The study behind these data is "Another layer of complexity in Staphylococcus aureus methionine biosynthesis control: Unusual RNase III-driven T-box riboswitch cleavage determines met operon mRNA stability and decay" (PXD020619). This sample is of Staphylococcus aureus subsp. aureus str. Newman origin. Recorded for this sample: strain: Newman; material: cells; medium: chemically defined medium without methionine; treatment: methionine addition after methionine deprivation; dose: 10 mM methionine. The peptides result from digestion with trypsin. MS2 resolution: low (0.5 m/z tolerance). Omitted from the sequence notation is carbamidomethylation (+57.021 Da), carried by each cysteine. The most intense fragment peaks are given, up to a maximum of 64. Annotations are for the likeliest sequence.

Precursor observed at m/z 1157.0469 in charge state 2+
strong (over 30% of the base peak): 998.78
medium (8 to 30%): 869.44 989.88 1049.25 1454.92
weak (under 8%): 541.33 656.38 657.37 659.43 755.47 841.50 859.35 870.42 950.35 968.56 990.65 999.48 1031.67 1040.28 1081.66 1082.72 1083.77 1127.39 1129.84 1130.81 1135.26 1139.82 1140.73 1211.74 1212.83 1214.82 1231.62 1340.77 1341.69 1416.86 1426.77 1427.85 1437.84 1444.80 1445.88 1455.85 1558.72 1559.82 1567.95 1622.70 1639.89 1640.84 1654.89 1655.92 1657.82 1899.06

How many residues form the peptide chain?
20 residues long.

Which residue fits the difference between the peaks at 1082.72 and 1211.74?
For a gap of 129.02, the match is glutamate (E), with residue mass 129.04.

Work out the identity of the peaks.
541.33: y4
656.38: y5
657.37: y5 13C
841.50: b8-H2O
859.35: b8
869.44: y7
870.42: y7 13C
989.88: y17-H2O^2
998.78: y17^2
1040.28: y18-H2O^2
1049.25: y18^2
1082.72: y9
1083.77: y9 13C
1211.74: y10
1212.83: y10 13C
1340.77: y11
1341.69: y11 13C
1426.77: b13-H2O
1444.80: b13
1445.88: b13 13C
1454.92: y12
1455.85: y12 13C
1567.95: y13
1654.89: y14
1655.92: y14 13C

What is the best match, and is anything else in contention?
SETPPFSINEENVNVDENIR[+10.0083] [very high]

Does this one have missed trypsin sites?
Count: 0.